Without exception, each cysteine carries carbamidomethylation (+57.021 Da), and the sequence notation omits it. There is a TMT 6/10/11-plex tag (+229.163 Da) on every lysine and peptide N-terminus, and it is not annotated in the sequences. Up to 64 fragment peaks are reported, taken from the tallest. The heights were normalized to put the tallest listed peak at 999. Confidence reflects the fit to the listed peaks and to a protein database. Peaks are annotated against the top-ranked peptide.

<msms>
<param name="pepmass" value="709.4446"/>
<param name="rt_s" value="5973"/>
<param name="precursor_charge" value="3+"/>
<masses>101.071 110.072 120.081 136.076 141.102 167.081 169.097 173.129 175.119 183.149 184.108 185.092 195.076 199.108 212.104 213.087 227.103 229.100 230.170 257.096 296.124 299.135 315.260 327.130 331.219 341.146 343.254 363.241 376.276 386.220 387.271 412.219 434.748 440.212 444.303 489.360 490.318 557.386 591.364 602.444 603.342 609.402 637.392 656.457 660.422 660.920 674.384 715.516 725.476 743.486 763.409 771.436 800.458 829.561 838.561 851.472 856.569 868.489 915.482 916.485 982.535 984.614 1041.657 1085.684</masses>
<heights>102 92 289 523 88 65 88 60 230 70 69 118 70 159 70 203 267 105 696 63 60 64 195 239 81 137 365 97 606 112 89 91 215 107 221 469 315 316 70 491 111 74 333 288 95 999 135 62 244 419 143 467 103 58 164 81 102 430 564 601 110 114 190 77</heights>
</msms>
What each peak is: 101.071 (imm(Q)); 230.170 (cleaved tag); 327.130 (internal PDN); 331.219 (b1); 376.276 (y1); 440.212 (internal PDNI); 444.303 (b2); 489.360 (y2); 557.386 (b3); 602.444 (y3); 656.457 (b4); 725.476 (b5-H2O); 743.486 (b5); 829.561 (y5); 838.561 (b6-H2O); 856.569 (b6); 1041.657 (y7); 1085.684 (b8)
Proposed sequence: TIIVSIQTPDNILIK (almost certain)
Calculated mass: 2125.3128 Da | Share of listed intensity explained: 35% | Taxon: Felis catus | Neutral mass: 2125.312 Da
Likely also present: IFFYDPENPPASEVIR, charge 3, m/z 708.37; its peaks: 175.119 (y1); 387.271 (y3); 603.342 (y5); 637.392 (b3); 674.384 (y6); 771.436 (y7); 800.458 (b4); 868.489 (y8); 915.482 (b5); 982.535 (y9)

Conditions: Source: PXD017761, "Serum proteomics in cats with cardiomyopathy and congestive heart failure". Species sampled: Felis catus. Sample details: material: serum. Digestion enzyme: trypsin. The mass spectrometer used for acquisition was Q Exactive.